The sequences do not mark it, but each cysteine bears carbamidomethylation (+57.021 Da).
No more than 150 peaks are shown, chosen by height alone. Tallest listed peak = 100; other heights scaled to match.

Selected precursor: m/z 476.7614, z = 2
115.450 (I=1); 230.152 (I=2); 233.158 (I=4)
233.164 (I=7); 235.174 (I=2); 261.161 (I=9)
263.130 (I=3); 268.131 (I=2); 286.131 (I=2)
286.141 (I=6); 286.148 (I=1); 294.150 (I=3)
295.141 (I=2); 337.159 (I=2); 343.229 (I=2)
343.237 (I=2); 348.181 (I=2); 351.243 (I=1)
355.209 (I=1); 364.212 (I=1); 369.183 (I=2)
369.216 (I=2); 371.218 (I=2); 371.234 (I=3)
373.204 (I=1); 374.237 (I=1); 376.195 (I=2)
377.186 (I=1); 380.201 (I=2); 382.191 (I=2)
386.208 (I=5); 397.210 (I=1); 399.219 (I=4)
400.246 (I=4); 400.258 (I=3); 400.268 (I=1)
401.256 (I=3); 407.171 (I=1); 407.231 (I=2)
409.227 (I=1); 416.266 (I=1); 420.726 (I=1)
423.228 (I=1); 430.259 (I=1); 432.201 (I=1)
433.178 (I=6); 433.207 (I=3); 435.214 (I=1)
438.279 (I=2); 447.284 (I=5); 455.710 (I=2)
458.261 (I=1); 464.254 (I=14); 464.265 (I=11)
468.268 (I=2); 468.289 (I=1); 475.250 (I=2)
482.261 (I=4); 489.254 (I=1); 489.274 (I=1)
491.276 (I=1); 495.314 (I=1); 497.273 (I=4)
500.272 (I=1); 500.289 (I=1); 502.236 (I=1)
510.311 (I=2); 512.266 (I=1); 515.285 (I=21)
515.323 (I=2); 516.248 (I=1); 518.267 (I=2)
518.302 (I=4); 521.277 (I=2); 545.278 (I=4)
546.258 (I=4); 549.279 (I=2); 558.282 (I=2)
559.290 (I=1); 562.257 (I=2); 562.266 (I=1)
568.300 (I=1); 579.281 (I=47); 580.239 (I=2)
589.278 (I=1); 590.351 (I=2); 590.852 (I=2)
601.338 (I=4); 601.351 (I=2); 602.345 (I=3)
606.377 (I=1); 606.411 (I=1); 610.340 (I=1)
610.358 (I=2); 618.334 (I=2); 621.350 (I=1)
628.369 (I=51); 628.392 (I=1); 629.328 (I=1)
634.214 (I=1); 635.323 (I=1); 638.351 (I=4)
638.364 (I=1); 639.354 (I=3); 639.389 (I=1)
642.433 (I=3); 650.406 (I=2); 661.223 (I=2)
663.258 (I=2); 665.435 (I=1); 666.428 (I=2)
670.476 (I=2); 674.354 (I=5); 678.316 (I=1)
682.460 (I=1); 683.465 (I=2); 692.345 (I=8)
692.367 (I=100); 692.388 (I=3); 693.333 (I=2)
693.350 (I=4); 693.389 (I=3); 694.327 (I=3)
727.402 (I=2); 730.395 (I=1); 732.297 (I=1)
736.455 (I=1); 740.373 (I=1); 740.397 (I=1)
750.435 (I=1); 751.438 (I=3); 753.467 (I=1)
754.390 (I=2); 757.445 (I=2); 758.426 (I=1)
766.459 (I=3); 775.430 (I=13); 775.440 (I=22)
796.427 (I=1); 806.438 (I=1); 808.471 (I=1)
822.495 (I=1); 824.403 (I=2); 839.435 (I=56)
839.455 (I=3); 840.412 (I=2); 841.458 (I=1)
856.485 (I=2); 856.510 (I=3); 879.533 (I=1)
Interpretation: LFLDGLM[Oxidation]K
Assignment confidence: 0.99
Modifications: oxidation on M7 | Elemental formula: C44H73N9O12S | Monoisotopic mass: 951.5099 Da | Intensity explained: 57%
Fragment matches:
230.152,y2-CH4SO
233.164,a2
261.161,b2
286.141,LDG internal
294.150,y2
343.237,y3-CH4SO
400.258,y4-CH4SO
407.231,y3
433.178,DGLM[Oxidation] internal
433.207,FLDG internal
464.254,y4
489.274,b4
515.285,y5-CH4SO
562.257,y5-NH3
579.281,y5
628.369,y6-CH4SO
674.354,y6-H2O
692.367,y6
775.440,y7-CH4SO
839.435,y7

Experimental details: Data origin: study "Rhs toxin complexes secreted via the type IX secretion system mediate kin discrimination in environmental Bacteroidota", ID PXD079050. Sampled organism(s): Chryseobacterium nematophagum. The sample: material: culture supernatant (secreted proteins); genotype: wild type; time: overnight culture; extract: TCA precipitation. Proteins were cut into peptides with trypsin. Acquisition was done on timsTOF HT.